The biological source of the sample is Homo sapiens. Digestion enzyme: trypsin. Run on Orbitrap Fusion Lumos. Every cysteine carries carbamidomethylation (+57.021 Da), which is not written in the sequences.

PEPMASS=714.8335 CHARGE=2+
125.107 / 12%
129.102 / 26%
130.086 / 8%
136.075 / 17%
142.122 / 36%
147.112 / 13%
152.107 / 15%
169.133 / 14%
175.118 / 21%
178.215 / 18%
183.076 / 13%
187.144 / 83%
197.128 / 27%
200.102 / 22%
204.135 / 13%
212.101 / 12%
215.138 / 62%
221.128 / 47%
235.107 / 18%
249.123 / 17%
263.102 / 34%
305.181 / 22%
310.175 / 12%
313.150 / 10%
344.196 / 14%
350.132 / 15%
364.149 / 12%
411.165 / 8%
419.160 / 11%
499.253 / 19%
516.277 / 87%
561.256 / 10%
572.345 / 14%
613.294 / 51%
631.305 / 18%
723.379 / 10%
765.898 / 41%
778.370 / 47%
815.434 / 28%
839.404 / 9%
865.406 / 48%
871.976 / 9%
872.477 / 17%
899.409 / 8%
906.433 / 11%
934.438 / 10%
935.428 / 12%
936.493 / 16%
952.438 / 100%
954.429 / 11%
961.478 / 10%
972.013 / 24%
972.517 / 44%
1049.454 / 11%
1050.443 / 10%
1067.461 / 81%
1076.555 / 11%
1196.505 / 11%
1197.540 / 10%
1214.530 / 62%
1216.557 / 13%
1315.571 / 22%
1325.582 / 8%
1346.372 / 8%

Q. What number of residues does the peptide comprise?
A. The peptide is 13 residues long.

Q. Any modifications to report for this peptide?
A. Yes, the peptide has formylation on S8.

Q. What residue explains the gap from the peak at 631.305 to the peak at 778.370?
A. Delta = 147.065; match: phenylalanine (F) (residue mass 147.068).

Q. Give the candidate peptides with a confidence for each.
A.
1. LTFDSSFS(fo)PNTGK	0.90

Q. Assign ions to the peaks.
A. 129.102 = y1-H2O; 130.086 = y1-NH3; 147.112 = y1; 187.144 = a2; 197.128 = b2-H2O; 204.135 = y2; 212.101 = int. PN; 215.138 = b2; 221.128 = int. TF-CO; 235.107 = int. SF; 249.123 = int. TF; 263.102 = int. FD; 305.181 = y3; 313.150 = int. PNT; 344.196 = b3-H2O; 350.132 = int. FDS; 364.149 = int. TFD; 499.253 = y5-NH3; 516.277 = y5; 613.294 = y6-H2O; 631.305 = y6; 778.370 = y7; 865.406 = y8; 934.438 = y9-H2O; 952.438 = y9; 1049.454 = y10-H2O; 1050.443 = y10-NH3; 1067.461 = y10; 1196.505 = y11-H2O; 1214.530 = y11; 1315.571 = y12

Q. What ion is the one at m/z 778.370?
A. You are looking at y7 at m/z 778.370, which corresponds to the last 7 residues (FSPNTGK), charge 1+.

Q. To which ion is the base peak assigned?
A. For m/z 952.438, the assignment is y9: the last 9 residues (SSFSPNTGK), charge 1+.

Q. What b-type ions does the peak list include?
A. b2.

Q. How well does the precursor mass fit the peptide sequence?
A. The calculated m/z is 714.8357, so the error is -3.1 ppm.